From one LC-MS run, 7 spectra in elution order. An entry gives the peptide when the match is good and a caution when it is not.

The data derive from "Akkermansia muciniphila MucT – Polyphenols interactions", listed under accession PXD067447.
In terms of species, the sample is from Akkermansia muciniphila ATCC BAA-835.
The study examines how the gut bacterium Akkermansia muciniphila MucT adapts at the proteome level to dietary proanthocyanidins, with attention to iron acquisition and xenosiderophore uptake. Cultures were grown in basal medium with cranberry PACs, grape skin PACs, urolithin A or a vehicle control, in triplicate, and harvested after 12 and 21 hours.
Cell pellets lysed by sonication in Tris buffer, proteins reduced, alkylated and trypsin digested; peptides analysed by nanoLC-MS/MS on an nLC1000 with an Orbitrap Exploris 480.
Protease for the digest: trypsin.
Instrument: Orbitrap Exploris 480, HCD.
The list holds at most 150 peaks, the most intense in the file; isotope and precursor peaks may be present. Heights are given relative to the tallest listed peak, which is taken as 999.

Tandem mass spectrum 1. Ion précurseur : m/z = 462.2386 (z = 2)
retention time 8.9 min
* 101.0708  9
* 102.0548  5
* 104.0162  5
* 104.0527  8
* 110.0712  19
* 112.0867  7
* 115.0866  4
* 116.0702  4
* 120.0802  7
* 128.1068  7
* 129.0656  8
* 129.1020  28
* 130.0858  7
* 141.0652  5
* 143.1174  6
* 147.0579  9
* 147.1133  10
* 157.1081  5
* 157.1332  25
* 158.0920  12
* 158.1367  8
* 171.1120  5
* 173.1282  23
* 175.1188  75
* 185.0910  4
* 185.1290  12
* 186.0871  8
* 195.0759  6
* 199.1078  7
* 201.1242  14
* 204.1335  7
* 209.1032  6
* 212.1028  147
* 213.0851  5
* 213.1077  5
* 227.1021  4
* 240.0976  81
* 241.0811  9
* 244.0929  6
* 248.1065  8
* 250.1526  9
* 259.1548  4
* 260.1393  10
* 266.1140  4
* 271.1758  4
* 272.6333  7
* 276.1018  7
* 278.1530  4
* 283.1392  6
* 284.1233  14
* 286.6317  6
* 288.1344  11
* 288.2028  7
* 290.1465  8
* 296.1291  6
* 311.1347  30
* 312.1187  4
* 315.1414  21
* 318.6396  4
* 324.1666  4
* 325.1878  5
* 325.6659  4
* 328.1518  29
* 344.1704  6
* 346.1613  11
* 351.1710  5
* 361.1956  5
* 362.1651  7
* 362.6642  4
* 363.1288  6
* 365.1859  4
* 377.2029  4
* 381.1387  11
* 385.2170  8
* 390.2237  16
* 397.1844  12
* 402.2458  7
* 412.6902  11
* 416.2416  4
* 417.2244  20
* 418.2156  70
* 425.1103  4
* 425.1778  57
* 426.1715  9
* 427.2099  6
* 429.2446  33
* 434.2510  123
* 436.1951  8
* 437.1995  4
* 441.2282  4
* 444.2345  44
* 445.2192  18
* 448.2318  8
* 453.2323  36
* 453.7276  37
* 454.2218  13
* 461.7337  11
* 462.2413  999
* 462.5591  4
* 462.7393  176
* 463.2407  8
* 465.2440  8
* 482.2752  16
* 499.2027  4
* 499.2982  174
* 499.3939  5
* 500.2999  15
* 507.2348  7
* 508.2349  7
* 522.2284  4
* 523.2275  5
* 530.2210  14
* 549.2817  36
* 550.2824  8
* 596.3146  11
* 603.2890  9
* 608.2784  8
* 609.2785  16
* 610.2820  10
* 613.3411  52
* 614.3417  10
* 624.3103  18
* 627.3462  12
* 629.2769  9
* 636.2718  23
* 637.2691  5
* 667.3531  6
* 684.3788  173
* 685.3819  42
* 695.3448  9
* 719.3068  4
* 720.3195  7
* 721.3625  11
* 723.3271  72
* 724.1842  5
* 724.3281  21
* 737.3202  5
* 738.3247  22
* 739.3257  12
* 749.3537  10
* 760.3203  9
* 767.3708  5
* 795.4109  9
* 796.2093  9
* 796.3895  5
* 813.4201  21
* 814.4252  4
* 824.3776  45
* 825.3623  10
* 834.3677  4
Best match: QE[Dehydrated]ANPNLR (moderate, 80%)
Assignments:
a_1 101.0708
imm. R-NH3 112.0867
y_1-H2O 157.1081
y_1-NH3 158.0920
y_1 175.1188
int(AN) 186.0871
a_2 212.1028
a_2 M+1 213.1077
b_2 240.0976
y_4^2 250.1526
y_2-NH3 271.1758
a_3 283.1392
y_2 288.2028
b_3 311.1347
int(PNL) 325.1878
y_3-NH3 385.2170
a_4 397.1844
y_3 402.2458
b_4 425.1778
p-H2O^2 453.2323
p-NH3^2 453.7276
p^2 462.2413
p^2 M+1 462.7393
p^2 M+2 463.2407
y_4-NH3 482.2752
y_4 499.2982
y_4 M+1 500.2999
b_5 522.2284
y_5-NH3 596.3146
a_6 608.2784
y_5 613.3411
y_5 M+1 614.3417
b_6 636.2718
b_6 M+1 637.2691
y_6-NH3 667.3531
y_6 684.3788
y_6 M+1 685.3819
a_7 721.3625
b_7 749.3537
y_7 795.4109

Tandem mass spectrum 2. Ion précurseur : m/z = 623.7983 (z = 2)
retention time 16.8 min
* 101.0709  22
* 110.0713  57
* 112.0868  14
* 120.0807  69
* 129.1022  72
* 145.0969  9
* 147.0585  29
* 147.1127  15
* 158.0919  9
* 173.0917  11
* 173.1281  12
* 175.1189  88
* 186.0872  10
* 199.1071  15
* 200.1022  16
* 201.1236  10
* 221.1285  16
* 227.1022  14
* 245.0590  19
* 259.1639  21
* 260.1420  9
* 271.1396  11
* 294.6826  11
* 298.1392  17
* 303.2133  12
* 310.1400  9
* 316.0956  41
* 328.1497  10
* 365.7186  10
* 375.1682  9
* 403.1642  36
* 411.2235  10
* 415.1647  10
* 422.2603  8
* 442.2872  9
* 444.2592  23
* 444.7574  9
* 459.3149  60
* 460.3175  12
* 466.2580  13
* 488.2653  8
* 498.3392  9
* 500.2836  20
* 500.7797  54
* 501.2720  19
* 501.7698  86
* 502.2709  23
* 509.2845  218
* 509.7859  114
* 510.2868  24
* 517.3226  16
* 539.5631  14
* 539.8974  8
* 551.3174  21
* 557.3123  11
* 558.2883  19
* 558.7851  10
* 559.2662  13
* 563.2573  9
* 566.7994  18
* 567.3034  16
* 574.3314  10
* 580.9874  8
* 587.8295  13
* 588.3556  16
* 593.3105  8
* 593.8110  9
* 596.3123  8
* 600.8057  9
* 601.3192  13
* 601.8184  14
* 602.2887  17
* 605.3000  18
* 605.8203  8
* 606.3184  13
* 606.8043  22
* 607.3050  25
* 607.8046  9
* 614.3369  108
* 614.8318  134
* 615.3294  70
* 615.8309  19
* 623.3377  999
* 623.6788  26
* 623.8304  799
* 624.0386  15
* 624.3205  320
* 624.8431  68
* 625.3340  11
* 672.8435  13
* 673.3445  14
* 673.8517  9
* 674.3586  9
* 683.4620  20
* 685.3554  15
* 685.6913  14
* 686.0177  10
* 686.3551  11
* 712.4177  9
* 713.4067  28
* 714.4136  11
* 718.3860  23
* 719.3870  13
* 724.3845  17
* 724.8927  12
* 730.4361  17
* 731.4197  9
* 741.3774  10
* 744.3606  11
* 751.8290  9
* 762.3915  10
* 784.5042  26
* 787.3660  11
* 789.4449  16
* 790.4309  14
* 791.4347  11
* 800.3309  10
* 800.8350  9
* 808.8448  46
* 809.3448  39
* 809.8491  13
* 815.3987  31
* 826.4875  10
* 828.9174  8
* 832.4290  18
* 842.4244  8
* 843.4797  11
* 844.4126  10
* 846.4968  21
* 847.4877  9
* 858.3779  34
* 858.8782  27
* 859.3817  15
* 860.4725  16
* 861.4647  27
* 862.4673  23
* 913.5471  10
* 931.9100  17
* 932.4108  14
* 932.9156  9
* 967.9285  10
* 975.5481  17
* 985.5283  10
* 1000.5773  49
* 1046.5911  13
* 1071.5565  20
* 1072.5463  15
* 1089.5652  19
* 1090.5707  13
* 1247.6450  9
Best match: [Delta:H(2)C(2)]-CDAVAEDVRSR (moderate, 75%)
Assignments:
imm. R-NH3 112.0868
y_1-NH3 158.0919
y_1 175.1189
b_2 245.0590
b_3 316.0956
b_4 415.1647
y_9^2 501.7698
y_9^2 M+1 502.2709
y_4 517.3226
y_5-H2O 614.3369
y_6-NH3 744.3606
y_7-NH3 815.3987
y_7 832.4290

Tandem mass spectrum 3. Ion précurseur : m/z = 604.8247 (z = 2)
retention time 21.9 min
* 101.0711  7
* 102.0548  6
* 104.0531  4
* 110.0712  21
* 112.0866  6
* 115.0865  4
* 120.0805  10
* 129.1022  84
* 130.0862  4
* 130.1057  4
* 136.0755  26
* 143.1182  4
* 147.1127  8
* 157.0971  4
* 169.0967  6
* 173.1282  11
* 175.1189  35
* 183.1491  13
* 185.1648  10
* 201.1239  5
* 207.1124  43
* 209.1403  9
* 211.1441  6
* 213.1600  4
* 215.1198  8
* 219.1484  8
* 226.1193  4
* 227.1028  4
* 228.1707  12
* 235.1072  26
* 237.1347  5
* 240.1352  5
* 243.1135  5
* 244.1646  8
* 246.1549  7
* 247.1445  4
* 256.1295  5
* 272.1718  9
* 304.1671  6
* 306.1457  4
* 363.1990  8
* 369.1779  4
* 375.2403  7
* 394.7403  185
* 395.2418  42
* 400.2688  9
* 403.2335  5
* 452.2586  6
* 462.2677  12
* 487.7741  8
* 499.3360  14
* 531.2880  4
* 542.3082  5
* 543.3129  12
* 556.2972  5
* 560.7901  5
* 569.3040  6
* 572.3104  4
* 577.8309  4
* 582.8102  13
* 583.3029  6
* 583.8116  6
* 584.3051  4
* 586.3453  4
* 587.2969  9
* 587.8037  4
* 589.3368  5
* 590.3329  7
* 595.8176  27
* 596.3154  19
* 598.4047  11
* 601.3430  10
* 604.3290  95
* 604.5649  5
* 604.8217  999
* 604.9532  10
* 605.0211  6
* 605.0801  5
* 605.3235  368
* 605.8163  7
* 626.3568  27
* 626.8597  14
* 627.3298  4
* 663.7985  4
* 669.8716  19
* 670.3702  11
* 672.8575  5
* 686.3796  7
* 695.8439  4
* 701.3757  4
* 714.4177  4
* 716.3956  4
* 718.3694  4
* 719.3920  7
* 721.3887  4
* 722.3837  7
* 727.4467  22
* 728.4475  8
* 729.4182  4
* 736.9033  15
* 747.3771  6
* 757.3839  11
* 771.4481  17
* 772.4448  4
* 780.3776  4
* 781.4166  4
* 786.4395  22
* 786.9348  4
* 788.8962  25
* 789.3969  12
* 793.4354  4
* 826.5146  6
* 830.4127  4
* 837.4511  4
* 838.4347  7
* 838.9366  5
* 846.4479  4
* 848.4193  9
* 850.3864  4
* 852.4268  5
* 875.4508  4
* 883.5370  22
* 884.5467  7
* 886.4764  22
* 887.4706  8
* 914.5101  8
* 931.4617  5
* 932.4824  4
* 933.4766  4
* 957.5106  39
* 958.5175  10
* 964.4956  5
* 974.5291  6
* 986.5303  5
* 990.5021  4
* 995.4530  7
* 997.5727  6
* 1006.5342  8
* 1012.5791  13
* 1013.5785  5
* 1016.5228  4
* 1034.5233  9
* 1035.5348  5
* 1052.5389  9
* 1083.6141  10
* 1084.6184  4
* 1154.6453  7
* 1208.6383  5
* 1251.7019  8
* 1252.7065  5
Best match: AYADGLRVSTR (very high, 99%)
Assignments:
imm. R-NH3 112.0866
imm. Y 136.0755
y_1 175.1189
a_2 207.1124
b_2 235.1072
b_3 306.1457
y_3 363.1990
y_7^2 394.7403
y_7^2 M+1 395.2418
y_8^2 452.2586
y_4 462.2677
y_9^2 487.7741
y_10-NH3^2 560.7901
y_10^2 569.3040
p-H2O^2 595.8176
p-H2O^2 M+1 596.3154
y_5-NH3 601.3430
p^2 604.8217
y_6-NH3 714.4177
b_7 747.3771
y_7-NH3 771.4481
y_7-NH3 M+1 772.4448
b_8 846.4479
y_8-NH3 886.4764
b_9 933.4766
y_9-NH3 957.5106
y_9-NH3 M+1 958.5175
y_9 974.5291
a_10 1006.5342
b_10-H2O 1016.5228
b_10 1034.5233
b_10 M+1 1035.5348
p 1208.6383

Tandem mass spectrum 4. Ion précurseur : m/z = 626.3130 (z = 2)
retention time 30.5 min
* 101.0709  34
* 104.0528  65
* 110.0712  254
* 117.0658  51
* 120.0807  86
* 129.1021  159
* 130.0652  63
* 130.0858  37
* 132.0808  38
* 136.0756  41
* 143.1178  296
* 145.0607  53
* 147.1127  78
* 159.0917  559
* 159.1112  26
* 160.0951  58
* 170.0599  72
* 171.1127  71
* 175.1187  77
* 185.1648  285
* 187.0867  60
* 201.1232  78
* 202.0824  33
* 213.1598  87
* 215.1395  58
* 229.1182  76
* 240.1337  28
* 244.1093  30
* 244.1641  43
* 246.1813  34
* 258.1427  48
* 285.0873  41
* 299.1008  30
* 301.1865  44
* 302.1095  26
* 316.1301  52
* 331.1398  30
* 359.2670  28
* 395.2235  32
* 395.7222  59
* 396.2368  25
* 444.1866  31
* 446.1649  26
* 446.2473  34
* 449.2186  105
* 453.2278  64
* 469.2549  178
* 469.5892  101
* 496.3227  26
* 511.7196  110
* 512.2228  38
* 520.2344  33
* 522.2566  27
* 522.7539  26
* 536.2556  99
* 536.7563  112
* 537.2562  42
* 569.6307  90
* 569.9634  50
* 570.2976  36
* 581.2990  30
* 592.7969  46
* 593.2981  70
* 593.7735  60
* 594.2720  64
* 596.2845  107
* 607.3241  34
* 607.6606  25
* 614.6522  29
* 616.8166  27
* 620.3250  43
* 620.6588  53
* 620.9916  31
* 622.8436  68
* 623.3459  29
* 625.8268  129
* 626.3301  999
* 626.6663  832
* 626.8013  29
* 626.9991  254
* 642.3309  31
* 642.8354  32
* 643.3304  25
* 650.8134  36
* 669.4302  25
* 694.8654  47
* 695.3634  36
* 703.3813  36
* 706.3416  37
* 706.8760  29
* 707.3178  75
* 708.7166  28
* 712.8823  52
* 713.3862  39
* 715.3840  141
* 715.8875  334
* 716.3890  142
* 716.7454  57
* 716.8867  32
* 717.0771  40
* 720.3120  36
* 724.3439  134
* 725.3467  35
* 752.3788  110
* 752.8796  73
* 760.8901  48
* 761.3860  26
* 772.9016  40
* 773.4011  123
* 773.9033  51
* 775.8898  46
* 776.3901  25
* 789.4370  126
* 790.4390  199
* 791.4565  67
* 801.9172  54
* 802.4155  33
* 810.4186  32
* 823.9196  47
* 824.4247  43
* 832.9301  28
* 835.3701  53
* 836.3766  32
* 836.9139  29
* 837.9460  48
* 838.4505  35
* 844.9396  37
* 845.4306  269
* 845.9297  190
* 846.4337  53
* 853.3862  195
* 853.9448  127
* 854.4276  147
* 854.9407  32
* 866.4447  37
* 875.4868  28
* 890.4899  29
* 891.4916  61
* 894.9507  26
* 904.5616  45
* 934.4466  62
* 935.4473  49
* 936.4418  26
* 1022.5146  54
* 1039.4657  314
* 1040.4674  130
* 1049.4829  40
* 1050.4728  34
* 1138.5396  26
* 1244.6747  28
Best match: LVWEQFC[Propionamide]QK (moderate, 75%)
Assignments:
imm. Q 101.0709
imm. F 120.0807
y_1-H2O 129.1021
y_1-NH3 130.0858
y_1 147.1127
imm. W 159.0917
imm. W M+1 160.0951
a_2 185.1648
b_2 213.1598
y_2-NH3 258.1427
int(WEQ) 444.1866
y_3 449.2186
y_7-NH3^2 511.7196
y_7-NH3^2 M+1 512.2228
y_7^2 520.2344
y_4 596.2845
y_5-NH3 707.3178
y_5 724.3439
y_5 M+1 725.3467
y_6-H2O 835.3701
y_6-H2O M+1 836.3766
y_6 853.3862
y_7 1039.4657
y_7 M+1 1040.4674
y_8 1138.5396

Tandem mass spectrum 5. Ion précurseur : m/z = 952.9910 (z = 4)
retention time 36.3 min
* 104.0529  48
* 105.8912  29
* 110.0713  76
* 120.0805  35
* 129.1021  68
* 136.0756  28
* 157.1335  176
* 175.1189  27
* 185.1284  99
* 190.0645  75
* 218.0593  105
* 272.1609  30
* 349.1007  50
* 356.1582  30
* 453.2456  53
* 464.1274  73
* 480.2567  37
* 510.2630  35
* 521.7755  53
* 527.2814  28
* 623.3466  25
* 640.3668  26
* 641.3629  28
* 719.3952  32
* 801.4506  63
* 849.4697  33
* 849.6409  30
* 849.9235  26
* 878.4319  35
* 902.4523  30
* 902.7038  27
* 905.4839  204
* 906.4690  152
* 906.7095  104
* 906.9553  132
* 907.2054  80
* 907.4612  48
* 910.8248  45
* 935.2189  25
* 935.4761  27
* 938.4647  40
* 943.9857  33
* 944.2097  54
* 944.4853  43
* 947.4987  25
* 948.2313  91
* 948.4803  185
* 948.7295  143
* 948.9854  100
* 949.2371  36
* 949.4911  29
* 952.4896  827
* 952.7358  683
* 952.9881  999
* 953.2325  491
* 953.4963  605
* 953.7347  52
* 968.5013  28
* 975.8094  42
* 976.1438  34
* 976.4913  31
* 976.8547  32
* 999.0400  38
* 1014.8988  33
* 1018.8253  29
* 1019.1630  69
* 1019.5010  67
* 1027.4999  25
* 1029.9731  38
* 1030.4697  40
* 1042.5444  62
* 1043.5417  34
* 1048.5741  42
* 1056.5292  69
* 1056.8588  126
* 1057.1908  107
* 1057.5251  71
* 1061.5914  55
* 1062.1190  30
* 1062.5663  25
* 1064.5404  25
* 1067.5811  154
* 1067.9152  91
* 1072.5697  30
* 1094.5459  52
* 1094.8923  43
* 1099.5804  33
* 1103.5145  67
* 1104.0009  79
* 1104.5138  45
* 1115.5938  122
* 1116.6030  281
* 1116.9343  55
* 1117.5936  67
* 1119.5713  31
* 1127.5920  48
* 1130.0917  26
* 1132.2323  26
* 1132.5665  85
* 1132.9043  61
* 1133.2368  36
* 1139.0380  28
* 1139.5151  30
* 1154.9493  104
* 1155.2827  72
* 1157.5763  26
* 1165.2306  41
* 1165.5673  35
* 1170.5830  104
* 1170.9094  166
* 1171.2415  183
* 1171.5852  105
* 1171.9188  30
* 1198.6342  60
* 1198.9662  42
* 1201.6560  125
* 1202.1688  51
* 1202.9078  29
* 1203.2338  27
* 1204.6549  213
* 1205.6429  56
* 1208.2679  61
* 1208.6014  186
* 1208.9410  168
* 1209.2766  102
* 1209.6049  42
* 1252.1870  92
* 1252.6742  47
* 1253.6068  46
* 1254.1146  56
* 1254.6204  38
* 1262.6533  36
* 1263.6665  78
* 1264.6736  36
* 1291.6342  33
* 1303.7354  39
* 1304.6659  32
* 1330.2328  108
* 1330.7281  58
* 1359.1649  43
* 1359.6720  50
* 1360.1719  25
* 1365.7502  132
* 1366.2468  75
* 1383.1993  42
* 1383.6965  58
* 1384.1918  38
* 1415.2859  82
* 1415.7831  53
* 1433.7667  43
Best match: AIIDNLLEIRKNHAFGEQNYYFDHPNTIGFTR as its M+2 isotope (high, 85%)
Assignments:
imm. H 110.0713
imm. F 120.0805
imm. Y 136.0756
a_2 157.1335
y_1 175.1189
b_2 185.1284
int(TIG) 272.1609
y_8^2 453.2456
y_4 480.2567
b_5-NH3 510.2630
y_9^2 521.7755
b_5 527.2814
b_6-NH3 623.3466
b_6 640.3668
b_14^2 801.4506
y_8 905.4839
p-NH3^4 948.2313
p-NH3^4 M+1 948.4803
p-NH3^4 M+2 948.7295
p-NH3^4 M+3 948.9854
y_24^3 975.8094
y_24^3 M+1 976.1438
y_25^3 1018.8253
y_25^3 M+1 1019.1630
y_25^3 M+2 1019.5010
y_17^2 1029.9731
y_17^2 M+1 1030.4697
y_9 1042.5444
y_9 M+1 1043.5417
y_26^3 1056.5292
y_26^3 M+1 1056.8588
y_26^3 M+2 1057.1908
y_26^3 M+3 1057.5251
y_18^2 1103.5145
y_28^3 1132.2323
y_28^3 M+1 1132.5665
y_28^3 M+2 1132.9043
y_28^3 M+3 1133.2368
y_19^2 1139.0380
y_10 1157.5763
y_29^3 1170.5830
y_29^3 M+1 1170.9094
y_29^3 M+2 1171.2415
y_29^3 M+3 1171.5852
y_30^3 1208.2679
y_30^3 M+1 1208.6014
y_30^3 M+2 1208.9410
y_30^3 M+3 1209.2766
b_23^2 1383.1993
b_23^2 M+1 1383.6965
b_23^2 M+2 1384.1918

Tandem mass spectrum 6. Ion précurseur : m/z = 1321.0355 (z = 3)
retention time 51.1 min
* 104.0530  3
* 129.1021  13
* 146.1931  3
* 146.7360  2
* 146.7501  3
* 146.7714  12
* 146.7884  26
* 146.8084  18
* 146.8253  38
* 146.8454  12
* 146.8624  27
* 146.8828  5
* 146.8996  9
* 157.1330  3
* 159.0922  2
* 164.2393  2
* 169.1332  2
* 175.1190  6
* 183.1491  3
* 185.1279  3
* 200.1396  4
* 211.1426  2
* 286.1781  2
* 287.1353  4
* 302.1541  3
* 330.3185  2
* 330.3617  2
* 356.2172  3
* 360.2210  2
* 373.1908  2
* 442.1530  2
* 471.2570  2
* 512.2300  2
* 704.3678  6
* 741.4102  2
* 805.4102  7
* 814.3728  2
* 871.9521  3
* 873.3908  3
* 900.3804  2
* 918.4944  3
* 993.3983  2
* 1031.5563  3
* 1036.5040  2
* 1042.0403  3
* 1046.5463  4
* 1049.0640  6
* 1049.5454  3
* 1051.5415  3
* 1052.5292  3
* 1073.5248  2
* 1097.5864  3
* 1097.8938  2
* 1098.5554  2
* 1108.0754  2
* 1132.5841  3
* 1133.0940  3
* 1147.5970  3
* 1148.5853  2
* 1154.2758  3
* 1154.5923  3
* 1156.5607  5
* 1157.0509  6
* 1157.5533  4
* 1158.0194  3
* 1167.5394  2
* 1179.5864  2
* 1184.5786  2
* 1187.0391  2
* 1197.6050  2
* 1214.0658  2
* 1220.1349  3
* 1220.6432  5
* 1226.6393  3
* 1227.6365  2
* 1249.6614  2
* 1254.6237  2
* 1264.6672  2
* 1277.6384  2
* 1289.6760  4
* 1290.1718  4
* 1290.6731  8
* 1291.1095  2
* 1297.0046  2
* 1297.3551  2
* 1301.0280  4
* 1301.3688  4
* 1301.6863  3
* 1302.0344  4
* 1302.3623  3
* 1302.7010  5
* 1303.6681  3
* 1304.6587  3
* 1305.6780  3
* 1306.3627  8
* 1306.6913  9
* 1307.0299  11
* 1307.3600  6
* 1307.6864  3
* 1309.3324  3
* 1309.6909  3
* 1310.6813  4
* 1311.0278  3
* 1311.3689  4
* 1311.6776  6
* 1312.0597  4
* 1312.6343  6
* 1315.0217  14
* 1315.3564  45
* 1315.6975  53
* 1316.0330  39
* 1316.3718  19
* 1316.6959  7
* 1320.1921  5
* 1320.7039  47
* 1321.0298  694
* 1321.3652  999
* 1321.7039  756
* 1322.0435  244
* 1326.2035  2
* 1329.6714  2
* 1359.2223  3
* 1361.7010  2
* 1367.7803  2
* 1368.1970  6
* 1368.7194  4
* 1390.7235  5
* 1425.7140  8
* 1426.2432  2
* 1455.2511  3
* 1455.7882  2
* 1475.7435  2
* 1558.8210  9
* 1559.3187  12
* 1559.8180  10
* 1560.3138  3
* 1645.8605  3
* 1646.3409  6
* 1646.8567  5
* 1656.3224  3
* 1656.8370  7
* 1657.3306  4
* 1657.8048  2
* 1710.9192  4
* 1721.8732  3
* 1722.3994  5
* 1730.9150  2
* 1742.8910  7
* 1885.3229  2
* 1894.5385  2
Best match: GLMAKPSGEIIERPITANFREGLSVLEYFISTHGAR as its M+1 isotope (very low, 35%)
Assignments:
imm. M 104.0530
y_1 175.1190
b_3 302.1541
b_4 373.1908
y_7 741.4102
y_9 1051.5415
b_11 1097.5864
y_19^2 1098.5554
b_21-NH3^2 1147.5970
b_12 1226.6393
b_12 M+1 1227.6365
y_23^2 1289.6760
y_23^2 M+1 1290.1718
y_23^2 M+2 1290.6731
y_35^3 1301.6863
p-NH3^3 1315.0217
p-NH3^3 M+1 1315.3564
p-NH3^3 M+2 1315.6975
p-NH3^3 M+3 1316.0330
p^3 1320.7039
p^3 M+1 1321.0298
p^3 M+2 1321.3652
p^3 M+3 1321.7039
y_24-NH3^2 1359.2223
y_31-NH3^2 1721.8732

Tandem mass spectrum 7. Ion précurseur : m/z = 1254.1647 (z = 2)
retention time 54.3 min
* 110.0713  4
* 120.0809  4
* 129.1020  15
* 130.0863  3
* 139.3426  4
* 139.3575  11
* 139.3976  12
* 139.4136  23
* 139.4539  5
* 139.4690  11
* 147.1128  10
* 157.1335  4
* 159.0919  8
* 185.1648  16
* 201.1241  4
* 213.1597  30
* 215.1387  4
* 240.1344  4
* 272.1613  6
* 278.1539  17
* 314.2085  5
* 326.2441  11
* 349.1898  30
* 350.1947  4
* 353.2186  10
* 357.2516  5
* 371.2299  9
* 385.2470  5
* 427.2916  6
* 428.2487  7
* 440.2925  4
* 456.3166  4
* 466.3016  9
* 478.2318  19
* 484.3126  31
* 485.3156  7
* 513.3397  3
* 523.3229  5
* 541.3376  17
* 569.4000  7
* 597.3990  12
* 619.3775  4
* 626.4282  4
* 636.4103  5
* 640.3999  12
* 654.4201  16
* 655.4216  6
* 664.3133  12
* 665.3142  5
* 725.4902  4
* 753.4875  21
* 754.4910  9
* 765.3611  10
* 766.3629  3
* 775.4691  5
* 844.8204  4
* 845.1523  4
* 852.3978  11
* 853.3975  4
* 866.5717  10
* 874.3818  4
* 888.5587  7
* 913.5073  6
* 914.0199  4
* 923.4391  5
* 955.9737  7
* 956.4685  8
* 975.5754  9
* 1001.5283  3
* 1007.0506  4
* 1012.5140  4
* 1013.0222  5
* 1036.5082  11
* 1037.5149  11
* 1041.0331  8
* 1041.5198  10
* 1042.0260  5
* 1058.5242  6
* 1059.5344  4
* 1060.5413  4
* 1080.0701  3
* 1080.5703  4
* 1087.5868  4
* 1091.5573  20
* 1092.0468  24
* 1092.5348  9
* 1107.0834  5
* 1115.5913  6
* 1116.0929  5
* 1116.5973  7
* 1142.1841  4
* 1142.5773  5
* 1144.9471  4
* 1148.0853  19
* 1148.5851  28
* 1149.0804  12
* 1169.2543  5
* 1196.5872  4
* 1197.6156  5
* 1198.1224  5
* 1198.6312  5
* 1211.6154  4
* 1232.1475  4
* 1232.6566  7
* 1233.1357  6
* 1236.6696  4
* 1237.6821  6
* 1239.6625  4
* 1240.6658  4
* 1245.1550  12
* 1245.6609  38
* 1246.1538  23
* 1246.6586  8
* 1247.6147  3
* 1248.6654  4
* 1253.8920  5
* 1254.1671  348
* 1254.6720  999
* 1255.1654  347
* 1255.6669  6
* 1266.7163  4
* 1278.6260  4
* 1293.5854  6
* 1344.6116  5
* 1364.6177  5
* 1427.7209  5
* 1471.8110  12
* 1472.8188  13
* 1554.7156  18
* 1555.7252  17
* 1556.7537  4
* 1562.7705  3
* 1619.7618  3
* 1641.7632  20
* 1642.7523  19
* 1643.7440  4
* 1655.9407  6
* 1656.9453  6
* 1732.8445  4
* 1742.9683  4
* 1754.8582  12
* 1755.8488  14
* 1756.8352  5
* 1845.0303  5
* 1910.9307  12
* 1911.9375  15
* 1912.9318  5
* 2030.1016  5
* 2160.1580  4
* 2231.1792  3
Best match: IVITGIGVISPLGNDLASTWEAMK with a sodium ion in place of a proton (+21.982 Da) (unlocalised) (high, 90%)
Assignments:
y_1-H2O 129.1020
y_1-NH3 130.0863
y_1 147.1128
imm. W 159.0919
a_2 185.1648
int(IS) 201.1241
b_2 213.1597
int(IT) 215.1387
int(ITG) 272.1613
y_2 278.1539
int(VIT) 314.2085
b_3 326.2441
y_3 349.1898
y_3 M+1 350.1947
int(VITG) 371.2299
int(ITGI) 385.2470
b_4 427.2916
a_5 456.3166
b_5-H2O 466.3016
y_4 478.2318
b_5 484.3126
b_5 M+1 485.3156
a_6 569.4000
b_6 597.3990
a_7 626.4282
b_7-H2O 636.4103
b_7 654.4201
b_7 M+1 655.4216
y_5 664.3133
y_5 M+1 665.3142
a_8 725.4902
b_8 753.4875
b_8 M+1 754.4910
y_6 765.3611
y_6 M+1 766.3629
y_7 852.3978
y_7 M+1 853.3975
b_9 866.5717
y_8 923.4391
y_18^2 955.9737
y_18^2 M+1 956.4685
y_19^2 1012.5140
y_19^2 M+1 1013.0222
y_9 1036.5082
y_9 M+1 1037.5149
y_20^2 1041.0331
y_21^2 1091.5573
y_22^2 1148.0853
y_22^2 M+1 1148.5851
y_22^2 M+2 1149.0804
y_23^2 1197.6156
y_23^2 M+1 1198.1224
y_23^2 M+2 1198.6312
p-H2O^2 1245.1550
p-NH3^2 1245.6609
p-NH3^2 M+1 1246.1538
p-NH3^2 M+2 1246.6586
p^2 1254.1671
p^2 M+1 1254.6720
p^2 M+2 1255.1654
p^2 M+3 1255.6669
b_15 1471.8110
b_15 M+1 1472.8188
y_14 1554.7156
y_14 M+1 1555.7252
y_15 1641.7632
b_17 1655.9407
b_17 M+1 1656.9453
b_18 1742.9683
y_16 1754.8582
y_16 M+1 1755.8488
y_18 1910.9307
y_18 M+1 1911.9375
y_18 M+2 1912.9318
b_20 2030.1016